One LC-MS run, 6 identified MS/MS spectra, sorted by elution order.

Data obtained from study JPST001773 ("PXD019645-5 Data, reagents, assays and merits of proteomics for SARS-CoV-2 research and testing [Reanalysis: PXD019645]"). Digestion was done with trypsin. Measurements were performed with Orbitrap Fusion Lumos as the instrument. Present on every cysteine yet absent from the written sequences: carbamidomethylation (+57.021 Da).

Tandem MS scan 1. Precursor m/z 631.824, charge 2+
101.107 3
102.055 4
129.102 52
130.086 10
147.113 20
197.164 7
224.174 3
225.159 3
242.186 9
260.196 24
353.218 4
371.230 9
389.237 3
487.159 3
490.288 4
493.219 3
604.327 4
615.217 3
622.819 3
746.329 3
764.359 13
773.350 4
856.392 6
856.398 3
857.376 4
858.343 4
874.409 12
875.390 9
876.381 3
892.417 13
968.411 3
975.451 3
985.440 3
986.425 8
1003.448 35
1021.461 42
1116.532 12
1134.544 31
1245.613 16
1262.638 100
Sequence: KLEQCNTELK (prob. 99%)
Molecular formula: C52H91N15O19S
Calculated mass: 1261.6336 Da
Intensity explained: 90%
Order not shown by the fragments: none
Fragment matches: 101.107: a1, 102.055: imm(E), 129.102: y1-H2O, 130.086: y1-NH3, 147.113: y1, 224.174: b2-H2O, 225.159: b2-NH3, 242.186: b2, 260.196: y2, 353.218: b3-H2O, 371.230: b3, 389.237: y3, 490.288: y4, 493.219: b8-H2O++, 604.327: y5, 622.819: p-H2O++, 764.359: y6, 856.398: b7-H2O, 857.376: b7-NH3, 874.409: b7, 875.390: y7-NH3, 892.417: y7, 975.451: a8, 985.440: b8-H2O, 986.425: b8-NH3, 1003.448: b8, 1021.461: y8, 1116.532: b9, 1134.544: y9, 1262.638: p

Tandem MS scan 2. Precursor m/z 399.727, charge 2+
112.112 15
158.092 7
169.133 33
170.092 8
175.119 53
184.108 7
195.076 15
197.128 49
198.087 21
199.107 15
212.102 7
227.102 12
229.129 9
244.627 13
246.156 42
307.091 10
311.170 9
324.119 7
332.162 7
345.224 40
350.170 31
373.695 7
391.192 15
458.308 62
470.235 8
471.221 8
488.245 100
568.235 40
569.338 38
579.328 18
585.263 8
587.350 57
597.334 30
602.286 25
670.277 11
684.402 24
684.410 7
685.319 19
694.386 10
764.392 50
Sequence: NPEIVAR (prob. 85%) / NPELVAR (prob. 10%)
Mass alone cannot separate the I and L versions.
Molecular formula: C34H59N11O11
Calculated mass: 797.4396 Da
Intensity explained: 39%
Order not shown by the fragments: none
Fragment matches for the leading candidate: 158.092: y1-NH3, 175.119: y1, 184.108: a2, 195.076: b2-NH3, 212.102: b2, 229.129: y2-NH3, 246.156: y2, 324.119: b3-NH3, 345.224: y3, 458.308: y4, 569.338: y5-H2O, 587.350: y5, 684.402: y6

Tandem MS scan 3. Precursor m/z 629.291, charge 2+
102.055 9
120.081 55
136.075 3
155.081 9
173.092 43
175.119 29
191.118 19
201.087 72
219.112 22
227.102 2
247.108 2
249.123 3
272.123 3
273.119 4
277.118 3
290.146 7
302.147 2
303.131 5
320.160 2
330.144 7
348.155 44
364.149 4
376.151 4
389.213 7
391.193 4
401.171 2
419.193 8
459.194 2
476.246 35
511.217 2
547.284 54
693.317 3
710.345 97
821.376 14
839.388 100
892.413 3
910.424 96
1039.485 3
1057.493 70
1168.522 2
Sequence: AEFAEYASVDR (prob. 99%)
Molecular formula: C55H80N14O20
Calculated mass: 1256.5673 Da
Intensity explained: 96%
Order not shown by the fragments: A1-E2
Fragment matches: 102.055: imm(E), 120.081: imm(F), 136.075: imm(Y), 173.092: a2, 175.119: y1, 191.118: internal FA-CO, 201.087: b2, 219.112: internal FA, 249.123: internal EF-CO, 273.119: y2-NH3, 277.118: internal EF, 290.146: y2, 320.160: a3, 330.144: b3-H2O, 348.155: b3, 364.149: internal AEY, 389.213: y3, 419.193: b4, 476.246: y4, 511.217: internal FAEY, 547.284: y5, 693.317: y6-NH3, 710.345: y6, 821.376: y7-H2O, 839.388: y7, 892.413: y8-H2O, 910.424: y8, 1039.485: y9-H2O, 1057.493: y9, 1168.522: y10-H2O

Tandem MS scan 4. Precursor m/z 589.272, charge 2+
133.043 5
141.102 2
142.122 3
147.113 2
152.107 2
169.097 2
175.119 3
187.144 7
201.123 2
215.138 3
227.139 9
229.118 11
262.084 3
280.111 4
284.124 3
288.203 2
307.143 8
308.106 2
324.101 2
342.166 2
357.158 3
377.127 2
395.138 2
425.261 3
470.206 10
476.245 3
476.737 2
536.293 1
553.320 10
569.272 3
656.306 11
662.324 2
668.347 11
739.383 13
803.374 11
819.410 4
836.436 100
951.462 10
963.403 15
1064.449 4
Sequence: LTCFSVYCK (prob. 99%)
Molecular formula: C52H80N12O15S2
Calculated mass: 1176.5308 Da
Intensity explained: 29%
Order not shown by the fragments: none
Fragment matches: 133.043: imm(C(cam)), 147.113: y1, 187.144: a2, 215.138: b2, 307.143: y2, 357.158: b3-H2O, 377.127: internal CFS-H2O, 395.138: internal CFS, 470.206: y3, 569.272: y4, 656.306: y5, 803.374: y6, 963.403: y7, 1064.449: y8

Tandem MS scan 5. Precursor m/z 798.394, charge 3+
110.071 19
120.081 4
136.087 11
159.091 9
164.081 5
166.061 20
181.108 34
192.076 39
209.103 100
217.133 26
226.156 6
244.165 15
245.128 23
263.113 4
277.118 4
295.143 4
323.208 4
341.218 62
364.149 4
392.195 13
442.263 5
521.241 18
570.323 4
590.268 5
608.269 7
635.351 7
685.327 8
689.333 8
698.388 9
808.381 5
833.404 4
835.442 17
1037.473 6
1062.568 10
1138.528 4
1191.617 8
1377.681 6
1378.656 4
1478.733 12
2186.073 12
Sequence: AHPFFESVTWENLHQQTPPK (prob. 99%)
Molecular formula: C111H157N29O31
Calculated mass: 2392.1600 Da
Intensity explained: 75%
Order not shown by the fragments: A1-H2, P3-V8, N12-L13, P19-K20
Fragment matches: 110.071: imm(H), 120.081: imm(F), 159.091: imm(W), 181.108: a2, 209.103: b2, 217.133: internal PF-CO, 226.156: y2-H2O, 244.165: y2, 245.128: internal PF, 277.118: internal FE, 295.143: internal FF, 323.208: y3-H2O, 341.218: y3, 364.149: internal FES, 392.195: internal PFF, 442.263: y4, 521.241: internal PFFE, 570.323: y5, 608.269: internal PFFES, 698.388: y6, 835.442: y7, 1062.568: y9, 1191.617: y10, 1377.681: y11, 1478.733: y12

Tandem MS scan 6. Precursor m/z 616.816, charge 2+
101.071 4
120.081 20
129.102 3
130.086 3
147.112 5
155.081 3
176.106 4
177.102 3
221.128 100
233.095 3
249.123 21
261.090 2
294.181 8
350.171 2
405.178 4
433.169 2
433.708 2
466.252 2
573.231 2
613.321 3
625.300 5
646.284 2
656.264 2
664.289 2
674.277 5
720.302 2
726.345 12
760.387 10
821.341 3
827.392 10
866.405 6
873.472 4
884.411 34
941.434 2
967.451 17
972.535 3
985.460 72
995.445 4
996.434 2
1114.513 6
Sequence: EMVIFFGHPR (prob. 90%)
Molecular formula: C58H85N15O13S
Calculated mass: 1231.6172 Da
Intensity explained: 12%
Order not shown by the fragments: E1-M2, G7-R10
Fragment matches: 120.081: imm(F), 233.095: a2, 261.090: b2, 466.252: y4, 613.321: y5, 760.387: y6, 873.472: y7, 972.535: y8